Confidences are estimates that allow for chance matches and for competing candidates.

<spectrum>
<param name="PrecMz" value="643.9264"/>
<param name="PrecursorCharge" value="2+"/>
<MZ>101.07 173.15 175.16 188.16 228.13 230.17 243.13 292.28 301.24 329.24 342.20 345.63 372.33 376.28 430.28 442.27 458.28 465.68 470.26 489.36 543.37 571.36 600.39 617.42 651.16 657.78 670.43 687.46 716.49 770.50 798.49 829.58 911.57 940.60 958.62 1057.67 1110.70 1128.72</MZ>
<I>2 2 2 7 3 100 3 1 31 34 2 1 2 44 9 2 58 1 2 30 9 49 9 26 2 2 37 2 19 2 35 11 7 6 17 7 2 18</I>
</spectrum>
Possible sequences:
  (tmt)-VELVQLK(tmt), 99%
Modified residues: a TMT 6/10/11-plex tag on the N-terminus and a TMT 6/10/11-plex tag on K7
Molecular formula: C54[13C]8H109N11[15N]2O15
Precursor mass error: +0.6 ppm
Matched intensity: 91%
Bonds covered: 6 of 6
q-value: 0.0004
Protein: cGMP-dependent protein kinase 1 (PRKG1, Q13976)
Location: 374-380
Residues the ladder does not order: none
Labelled peaks: {"y1": 376.28, "y2": 489.36, "y3": 617.42, "y4": 716.49, "y5": 829.58, "y6": 958.62, "b1": 329.24, "b2": 458.28, "b3": 571.36, "b4": 670.43, "b5": 798.49, "b6": 911.57, "y3-NH3": 600.39, "y6-H2O": 940.60, "a1": 301.24, "a2": 430.28, "a3": 543.37, "a5": 770.50, "int VQ": 228.13, "int EL": 243.13, "int ELV": 342.20, "int ELVQ": 470.26, "imm. Q": 101.07, "whole tag": 230.17}

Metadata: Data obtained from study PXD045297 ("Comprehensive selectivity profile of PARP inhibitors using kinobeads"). Sample origin: Homo sapiens. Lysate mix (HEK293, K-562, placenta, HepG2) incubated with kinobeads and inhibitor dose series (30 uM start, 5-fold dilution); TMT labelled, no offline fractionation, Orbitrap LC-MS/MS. Sample details: material: lysate mix of HEK293, K-562, HepG2 cells and placenta; method: kinobeads pull-down, TMT labelled. Protease: trypsin.